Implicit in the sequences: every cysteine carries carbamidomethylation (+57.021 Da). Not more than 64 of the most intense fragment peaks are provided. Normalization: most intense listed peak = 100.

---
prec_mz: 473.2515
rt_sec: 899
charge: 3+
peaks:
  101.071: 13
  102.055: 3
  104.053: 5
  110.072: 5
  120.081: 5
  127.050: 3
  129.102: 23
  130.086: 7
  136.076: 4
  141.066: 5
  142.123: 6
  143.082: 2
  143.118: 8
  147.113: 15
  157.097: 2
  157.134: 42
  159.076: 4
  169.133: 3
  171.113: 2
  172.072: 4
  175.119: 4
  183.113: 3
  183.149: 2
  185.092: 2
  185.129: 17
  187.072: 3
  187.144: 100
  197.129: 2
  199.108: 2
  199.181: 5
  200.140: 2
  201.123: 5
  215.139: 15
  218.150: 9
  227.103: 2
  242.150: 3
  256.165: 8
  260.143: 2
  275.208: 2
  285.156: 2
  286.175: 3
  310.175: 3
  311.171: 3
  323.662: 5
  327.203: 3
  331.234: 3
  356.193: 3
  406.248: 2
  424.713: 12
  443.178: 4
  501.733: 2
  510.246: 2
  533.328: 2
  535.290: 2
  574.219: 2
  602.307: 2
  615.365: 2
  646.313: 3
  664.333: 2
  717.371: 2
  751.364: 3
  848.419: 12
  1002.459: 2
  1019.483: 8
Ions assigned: 147.113 y1 +K, 275.208 y2 +K, 406.248 y3 +M, 535.290 y4 +E, 664.333 y5 +E, 751.364 y6 +S, 848.419 y7 +P, 424.713 y7²⁺, 1019.483 y9 +GN, 510.246 y9²⁺, 602.307 y11²⁺ +AI, 215.139 b2 +TI, 286.175 b3 +A, 129.102 y1-H2O, 130.086 y1-NH3, 323.662 y5-H2O²⁺, 1002.459 y9-NH3, 501.733 y9-NH3²⁺, 197.129 b2-H2O, 187.144 a2, 143.118 int. IG-CO, 157.097 int. PS-CO, 157.134 int. IA-CO, 171.113 int. IG, 172.072 int. GN, 185.092 int. PS, 185.129 int. IA, 242.150 int. AIG, 260.143 int. MK, 285.156 int. IGN, 356.193 int. AIGN, 443.178 int. PSEE, 574.219 int. PSEEM, 102.055 E immonium, 104.053 M immonium
Assignment: TIAIGNPSEEMKK
Confidence: high, 99%
Modifications: none | Intensity explained: 74% | Backbone bonds with an ion: 10 of 12 | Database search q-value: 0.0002 | Measured neutral mass: 1416.733 Da | Residues the ladder does not order: T1-I2, G5-N6

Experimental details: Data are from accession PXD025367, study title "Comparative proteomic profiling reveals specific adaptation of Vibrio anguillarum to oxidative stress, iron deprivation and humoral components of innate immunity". Organism(s): Vibrio anguillarum. Protein cleavage by trypsin. Spectra were recorded on Q Exactive using HCD fragmentation.